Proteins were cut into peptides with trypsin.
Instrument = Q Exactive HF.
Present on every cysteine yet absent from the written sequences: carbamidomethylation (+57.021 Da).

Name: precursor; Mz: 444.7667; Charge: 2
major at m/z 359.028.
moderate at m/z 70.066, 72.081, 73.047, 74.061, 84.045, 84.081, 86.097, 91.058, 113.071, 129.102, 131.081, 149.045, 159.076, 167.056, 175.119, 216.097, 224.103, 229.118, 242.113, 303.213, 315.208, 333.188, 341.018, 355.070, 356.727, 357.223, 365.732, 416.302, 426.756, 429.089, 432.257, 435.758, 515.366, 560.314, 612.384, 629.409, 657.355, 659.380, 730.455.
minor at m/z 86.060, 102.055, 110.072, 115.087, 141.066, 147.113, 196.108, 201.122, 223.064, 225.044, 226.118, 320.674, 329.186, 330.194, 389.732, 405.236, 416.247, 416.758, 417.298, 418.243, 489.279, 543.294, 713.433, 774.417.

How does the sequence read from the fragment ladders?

Charge 2+ and m/z 444.7667 put the neutral mass of the precursor at 887.519 Da.

y series read C-terminus first; origin at water plus a proton (19.018):
y1 175.119: +156.101 = R
y2 303.213: +128.094 = K
y3 416.302: +113.089 = L/I
y4 515.366: +99.064 = V
y5 629.409: +114.043 = N
y6 730.455: +101.046 = T
From the final y ion to the full peptide (MH+): 158.07 = a gap that may be A + S, or G + T (this step gives no order)

That gives {158.07}TNVLKR; these steps do not settle the rest. I and L are not distinguished.

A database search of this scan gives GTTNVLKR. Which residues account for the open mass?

158.07 = GT (calculated 158.069)
The whole peptide comes to 887.519 Da, against 887.519 measured.

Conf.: 99%
Annotation: y1 175.119, y2 303.213, y3 416.302, y4 515.366, y5 629.409, y5 2+ 315.208, y6 730.455, y6 2+ 365.732, b2 159.076, y5-NH3 612.384, y6-NH3 713.433, y6-H2O 2+ 356.727, b2-H2O 141.066, b3-H2O 242.113, a2 131.081, p-H2O 2+ 435.758, immonium V 72.081, immonium T 74.061, immonium K-NH3 84.081, immonium L/I 86.097